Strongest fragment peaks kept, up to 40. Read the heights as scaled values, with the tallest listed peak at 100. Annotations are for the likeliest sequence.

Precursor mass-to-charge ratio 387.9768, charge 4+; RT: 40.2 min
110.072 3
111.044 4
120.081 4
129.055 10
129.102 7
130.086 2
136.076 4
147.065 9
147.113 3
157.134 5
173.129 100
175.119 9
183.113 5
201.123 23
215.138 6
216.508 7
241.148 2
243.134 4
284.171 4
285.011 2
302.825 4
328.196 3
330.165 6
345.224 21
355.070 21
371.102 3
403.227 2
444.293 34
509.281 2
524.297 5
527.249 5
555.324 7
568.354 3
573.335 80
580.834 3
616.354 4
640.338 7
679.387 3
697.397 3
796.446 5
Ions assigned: imm. H (110.072) | y1-H2O (129.102) | y1-NH3 (130.086) | y1 (147.113) | a2 (215.138) | b2 (243.134) | y2 (284.171) | b4-H2O (509.281) | y4 (527.249) | y5 (640.338) | y7 (796.446)
Ranking:
  LEQRIIGVINEHK	high
Modifications: none
Elemental formula: C68H117N21O20
Intensity explained: 11%
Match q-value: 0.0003
Source protein: ATP-dependent RNA helicase DHX29 (Dhx29, Q6PGC1)
Observed mass: 1547.878 Da
Residues the ladder does not order: L1-E2, Q3-I6, G7-V8, N10-E11

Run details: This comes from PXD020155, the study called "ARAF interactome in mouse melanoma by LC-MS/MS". Organism of origin: Mus musculus. Conditions of this sample: strain: NRAS-mutated mouse melanoma cells; material: cultured melanoma cells; medium: HAM F-12 with 10% fetal bovine serum; extract: anti-ARAF immunoprecipitation, on-bead tryptic digest. Protein cleavage by trypsin. Acquisition details: instrument Q Exactive HF-X, fragmentation HCD.